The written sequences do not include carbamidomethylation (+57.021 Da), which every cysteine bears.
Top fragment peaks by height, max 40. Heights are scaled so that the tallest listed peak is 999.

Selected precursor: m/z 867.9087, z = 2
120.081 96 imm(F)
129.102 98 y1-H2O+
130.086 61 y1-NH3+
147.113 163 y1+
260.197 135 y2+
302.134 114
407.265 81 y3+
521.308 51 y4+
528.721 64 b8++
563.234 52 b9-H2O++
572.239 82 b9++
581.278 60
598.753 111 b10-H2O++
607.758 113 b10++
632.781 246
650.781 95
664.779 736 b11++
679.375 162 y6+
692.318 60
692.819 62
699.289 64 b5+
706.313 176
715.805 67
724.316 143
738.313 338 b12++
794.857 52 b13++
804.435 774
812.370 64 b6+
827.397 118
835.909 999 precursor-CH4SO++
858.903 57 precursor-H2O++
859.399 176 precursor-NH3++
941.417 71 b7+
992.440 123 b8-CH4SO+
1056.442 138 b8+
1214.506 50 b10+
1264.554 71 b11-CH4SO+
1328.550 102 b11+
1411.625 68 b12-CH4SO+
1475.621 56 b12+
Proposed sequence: REEM(+15.99)HLEDSANFIK (confident, 99%)
Mods: oxidation on M4 | Chemical formula: C73H115N21O26S | Monoisotopic mass: 1733.8043 Da | Matched intensity: 70% | Backbone bonds with an ion: 9 of 13 | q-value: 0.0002 | Organism: Homo sapiens | Precursor neutral mass: 1733.803 Da | Order not fixed by the main ion series: R1-H5

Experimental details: The sample was obtained from Homo sapiens. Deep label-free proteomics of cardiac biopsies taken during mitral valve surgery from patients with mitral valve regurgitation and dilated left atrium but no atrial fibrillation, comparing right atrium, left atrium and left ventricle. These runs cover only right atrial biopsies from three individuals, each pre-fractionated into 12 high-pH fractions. Sample conditions: material: right atrium biopsy; clinical group: mitral valve regurgitation; fraction: 7. Proteolysis was carried out with trypsin. Instrument: Q Exactive, HCD.